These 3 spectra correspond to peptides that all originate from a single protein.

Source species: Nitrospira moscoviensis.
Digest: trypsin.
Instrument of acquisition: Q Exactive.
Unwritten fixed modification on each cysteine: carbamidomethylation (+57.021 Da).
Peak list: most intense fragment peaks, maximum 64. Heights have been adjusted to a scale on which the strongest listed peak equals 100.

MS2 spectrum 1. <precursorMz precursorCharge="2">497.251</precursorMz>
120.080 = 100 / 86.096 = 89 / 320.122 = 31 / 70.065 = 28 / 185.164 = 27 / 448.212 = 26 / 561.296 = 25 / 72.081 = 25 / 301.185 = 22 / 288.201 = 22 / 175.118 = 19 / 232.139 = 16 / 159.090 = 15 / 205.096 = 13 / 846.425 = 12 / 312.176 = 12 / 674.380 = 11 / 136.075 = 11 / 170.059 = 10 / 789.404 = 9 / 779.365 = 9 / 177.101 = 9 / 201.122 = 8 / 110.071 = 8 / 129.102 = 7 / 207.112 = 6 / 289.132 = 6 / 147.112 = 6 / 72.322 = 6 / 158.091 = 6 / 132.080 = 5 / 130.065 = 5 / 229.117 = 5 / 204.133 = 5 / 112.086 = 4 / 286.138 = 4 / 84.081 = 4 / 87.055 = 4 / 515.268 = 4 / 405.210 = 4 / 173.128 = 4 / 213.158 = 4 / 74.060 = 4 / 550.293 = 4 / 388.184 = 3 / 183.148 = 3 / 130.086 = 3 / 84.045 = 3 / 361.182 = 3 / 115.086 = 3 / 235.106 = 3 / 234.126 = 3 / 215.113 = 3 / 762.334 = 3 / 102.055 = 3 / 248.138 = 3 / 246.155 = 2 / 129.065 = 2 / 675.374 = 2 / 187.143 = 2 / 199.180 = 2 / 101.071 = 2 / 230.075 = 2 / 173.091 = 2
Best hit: FGDLLSEGR (0.99)
Assignments:
| m/z | ion |
|---|---|
| 120.080 | imm(F) |
| 86.096 | imm(L/I) |
| 320.122 | b(3) |
| 448.212 | y(4) |
| 561.296 | y(5) |
| 175.118 | y(1) |
| 232.139 | y(2) |
| 205.096 | b(2) |
| 846.425 | y(8) |
| 674.380 | y(6) |
| 789.404 | y(7) |
| 177.101 | a(2) |
| 201.122 | internal-LS |
| 158.091 | y(1)-NH3 |
| 229.117 | internal-DL |
| 112.086 | imm(R-NH3) |
| 286.138 | internal-GDL |
| 173.128 | internal-LS-CO |
| 84.045 | imm(E-H2O) |
| 361.182 | y(3) |
| 215.113 | y(2)-NH3 |
| 102.055 | imm(E) |

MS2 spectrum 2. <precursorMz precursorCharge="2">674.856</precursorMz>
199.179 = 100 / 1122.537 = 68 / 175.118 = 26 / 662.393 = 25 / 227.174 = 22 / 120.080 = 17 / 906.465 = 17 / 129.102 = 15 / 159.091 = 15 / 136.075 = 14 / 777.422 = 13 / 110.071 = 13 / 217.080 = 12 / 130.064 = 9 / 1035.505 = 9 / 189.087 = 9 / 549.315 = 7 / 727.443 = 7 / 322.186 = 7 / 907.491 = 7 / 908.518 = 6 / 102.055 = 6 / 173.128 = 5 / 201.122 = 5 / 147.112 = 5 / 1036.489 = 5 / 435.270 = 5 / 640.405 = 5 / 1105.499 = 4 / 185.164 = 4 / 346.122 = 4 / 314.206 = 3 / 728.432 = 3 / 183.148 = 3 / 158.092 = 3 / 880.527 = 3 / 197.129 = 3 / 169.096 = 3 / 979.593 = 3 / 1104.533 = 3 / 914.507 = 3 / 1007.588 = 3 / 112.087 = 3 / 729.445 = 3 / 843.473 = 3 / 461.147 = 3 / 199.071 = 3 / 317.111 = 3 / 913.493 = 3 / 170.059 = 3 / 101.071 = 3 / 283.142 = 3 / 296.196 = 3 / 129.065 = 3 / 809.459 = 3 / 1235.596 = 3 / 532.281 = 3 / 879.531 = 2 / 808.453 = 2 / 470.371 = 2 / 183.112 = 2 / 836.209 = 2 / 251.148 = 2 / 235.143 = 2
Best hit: LISEEDLNLFR (0.99)
Assignments:
| m/z | ion |
|---|---|
| 199.179 | a(2) |
| 1122.537 | y(9) |
| 175.118 | y(1) |
| 662.393 | y(5) |
| 227.174 | b(2) |
| 120.080 | imm(F) |
| 906.465 | y(7) |
| 777.422 | y(6) |
| 217.080 | internal-SE |
| 1035.505 | y(8) |
| 189.087 | internal-SE-CO |
| 549.315 | y(4) |
| 322.186 | y(2) |
| 102.055 | imm(E) |
| 173.128 | internal-IS-CO |
| 201.122 | internal-IS |
| 435.270 | y(3) |
| 346.122 | internal-SEE |
| 314.206 | b(3) |
| 158.092 | y(1)-NH3 |
| 1104.533 | y(9)-H2O |
| 112.087 | imm(R-NH3) |
| 461.147 | internal-SEED |
| 199.071 | internal-SE-H2O |
| 296.196 | b(3)-H2O |
| 532.281 | y(4)-NH3 |
| 183.112 | internal-IS-H2O |

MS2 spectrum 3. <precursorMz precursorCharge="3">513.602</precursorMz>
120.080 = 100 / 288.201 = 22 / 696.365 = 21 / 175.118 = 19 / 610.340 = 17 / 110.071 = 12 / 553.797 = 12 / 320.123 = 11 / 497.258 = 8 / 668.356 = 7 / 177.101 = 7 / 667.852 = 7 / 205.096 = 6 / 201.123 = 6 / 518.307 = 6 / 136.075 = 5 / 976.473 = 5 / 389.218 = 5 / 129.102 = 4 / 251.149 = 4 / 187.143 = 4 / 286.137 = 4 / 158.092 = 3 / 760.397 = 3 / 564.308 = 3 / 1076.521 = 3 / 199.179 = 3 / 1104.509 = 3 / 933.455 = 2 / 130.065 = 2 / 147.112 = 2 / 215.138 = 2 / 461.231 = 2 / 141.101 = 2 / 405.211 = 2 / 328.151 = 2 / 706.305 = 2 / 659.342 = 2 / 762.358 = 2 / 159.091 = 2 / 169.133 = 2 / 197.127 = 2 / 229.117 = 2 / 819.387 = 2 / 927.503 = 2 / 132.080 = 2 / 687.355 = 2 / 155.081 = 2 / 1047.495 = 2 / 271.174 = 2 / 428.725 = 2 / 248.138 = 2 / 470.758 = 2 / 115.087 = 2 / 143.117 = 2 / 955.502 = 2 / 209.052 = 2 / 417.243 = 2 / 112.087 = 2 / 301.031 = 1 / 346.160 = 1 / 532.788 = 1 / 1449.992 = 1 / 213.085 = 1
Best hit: FGDLLSEGRFELR (0.99)
Assignments:
| m/z | ion |
|---|---|
| 120.080 | imm(F) |
| 288.201 | y(2) |
| 696.365 | y(12)^2 |
| 175.118 | y(1) |
| 610.340 | y(10)^2 |
| 553.797 | y(9)^2 |
| 320.123 | b(3) |
| 497.258 | y(8)^2 |
| 668.356 | y(11)^2 isotope |
| 177.101 | a(2) |
| 667.852 | y(11)^2 |
| 205.096 | b(2) |
| 201.123 | internal-LS |
| 976.473 | y(8)-NH3 |
| 389.218 | y(6)^2 |
| 286.137 | internal-GDL |
| 158.092 | y(1)-NH3 |
| 760.397 | y(6)-NH3 |
| 564.308 | y(4) |
| 659.342 | y(11)-NH3^2 |
| 762.358 | b(7) |
| 229.117 | internal-DL |
| 819.387 | b(8) |
| 687.355 | y(12)-H2O^2 |
| 271.174 | y(2)-NH3 |
| 417.243 | y(3) |
| 112.087 | imm(R-NH3) |

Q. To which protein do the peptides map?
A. AMP nucleosidase (NITMOv2_4287, A0A0K2GIH1).

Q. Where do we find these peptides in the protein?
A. LISEEDLNLFR (240-250), FGDLLSEGR (299-307), FGDLLSEGRFELR (299-311).

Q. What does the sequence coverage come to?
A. 24/351 residues (7%).